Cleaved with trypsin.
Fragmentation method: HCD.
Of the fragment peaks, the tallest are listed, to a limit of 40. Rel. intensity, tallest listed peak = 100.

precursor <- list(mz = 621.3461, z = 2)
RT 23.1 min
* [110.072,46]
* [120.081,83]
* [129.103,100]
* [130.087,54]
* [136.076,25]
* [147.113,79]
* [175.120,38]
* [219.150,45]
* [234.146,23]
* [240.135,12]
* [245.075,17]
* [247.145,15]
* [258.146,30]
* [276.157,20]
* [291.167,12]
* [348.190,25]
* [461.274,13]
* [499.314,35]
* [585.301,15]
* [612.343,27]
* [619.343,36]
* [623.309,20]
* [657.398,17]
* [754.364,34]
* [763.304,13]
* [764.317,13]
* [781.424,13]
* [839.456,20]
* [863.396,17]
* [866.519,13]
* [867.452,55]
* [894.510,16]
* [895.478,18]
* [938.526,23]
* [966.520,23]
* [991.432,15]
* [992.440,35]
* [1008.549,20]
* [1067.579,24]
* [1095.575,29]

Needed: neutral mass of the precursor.
Applying (m/z − 1.00728) × 2 yields 1240.678 Da.

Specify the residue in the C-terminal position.
Residue: lysine (K).

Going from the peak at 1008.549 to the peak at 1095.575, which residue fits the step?
The gap amounts to 87.026; the matching residue is serine (S) at residue mass 87.032.

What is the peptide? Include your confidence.
EDLARPVLGGSK
Confidence: high, 99%

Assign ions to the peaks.
* 129.103 = y1-H2O
* 147.113 = y1
* 130.087 = y1-NH3
* 499.314 = y10++
* 1095.575 = b11
* 612.343 = precursor-H2O++
* 348.190 = y4
* 234.146 = y2
* 1008.549 = b10
* 657.398 = y7
* 245.075 = b2
* 894.510 = b8
* 585.301 = b5
* 461.274 = y5
* 866.519 = y9-H2O
* 781.424 = b7
* 291.167 = y3

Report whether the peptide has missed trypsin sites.
The peptide contains none.

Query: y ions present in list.
y1, y2, y3, y4, y5, y7 and y10.

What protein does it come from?
Lipoxygenase (LOC123047197, A0A3B6CF89), residues 264 to 275; number of other genes with the same peptide: 3.

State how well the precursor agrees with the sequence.
m/z calculated: 621.3461. Resulting error: +0.1 ppm.